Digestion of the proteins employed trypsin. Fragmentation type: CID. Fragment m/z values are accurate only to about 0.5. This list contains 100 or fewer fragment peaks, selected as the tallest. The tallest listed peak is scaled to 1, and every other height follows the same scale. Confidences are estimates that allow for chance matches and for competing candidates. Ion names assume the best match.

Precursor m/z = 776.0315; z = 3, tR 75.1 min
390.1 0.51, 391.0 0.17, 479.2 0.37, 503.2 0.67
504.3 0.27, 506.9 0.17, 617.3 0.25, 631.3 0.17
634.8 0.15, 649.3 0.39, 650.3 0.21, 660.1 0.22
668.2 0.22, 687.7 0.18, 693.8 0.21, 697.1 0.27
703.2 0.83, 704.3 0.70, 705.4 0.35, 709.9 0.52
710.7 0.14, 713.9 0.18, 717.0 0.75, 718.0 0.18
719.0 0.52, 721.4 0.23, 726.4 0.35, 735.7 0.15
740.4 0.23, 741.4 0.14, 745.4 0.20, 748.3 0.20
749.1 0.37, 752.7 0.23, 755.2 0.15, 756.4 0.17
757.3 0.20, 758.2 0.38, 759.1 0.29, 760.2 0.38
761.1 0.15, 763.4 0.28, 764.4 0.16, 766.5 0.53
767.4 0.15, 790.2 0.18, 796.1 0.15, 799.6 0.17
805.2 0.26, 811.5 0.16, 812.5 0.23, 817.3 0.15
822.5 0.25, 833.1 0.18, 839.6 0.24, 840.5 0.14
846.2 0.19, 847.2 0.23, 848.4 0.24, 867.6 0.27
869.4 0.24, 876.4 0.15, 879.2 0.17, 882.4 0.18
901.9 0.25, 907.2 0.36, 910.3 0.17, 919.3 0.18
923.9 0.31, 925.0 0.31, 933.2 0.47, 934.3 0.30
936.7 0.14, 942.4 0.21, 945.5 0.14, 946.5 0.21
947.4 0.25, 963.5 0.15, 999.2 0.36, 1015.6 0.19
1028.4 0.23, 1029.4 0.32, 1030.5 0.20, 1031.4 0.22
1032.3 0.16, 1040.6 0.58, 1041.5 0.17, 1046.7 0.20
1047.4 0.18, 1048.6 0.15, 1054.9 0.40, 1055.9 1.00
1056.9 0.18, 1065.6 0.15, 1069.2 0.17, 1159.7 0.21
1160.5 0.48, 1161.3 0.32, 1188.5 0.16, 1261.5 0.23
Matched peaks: 479.2 = y4, 506.9 = b4, 649.3 = y6, 650.3 = y6 isotope, 703.2 = b6, 709.9 = y14^2, 748.3 = y7, 760.2 = b7, 761.1 = b7 isotope, 805.2 = y8, 867.6 = b17^2, 907.2 = b8, 923.9 = b18^2, 1054.9 = b20^2
Rank 1: C[Carbamidomethyl]DAC[Carbamidomethyl]PVGFTGPMVQGVGINFAK as its M+1 isotope
Estimated confidence: strong, 85%
Competing matches: none of these, very weak, 15%
Formula: C101H157N27O30S3
Monoisotopic mass: 2324.0752 Da
Observed mass: 2325.073 Da (M+1 peak)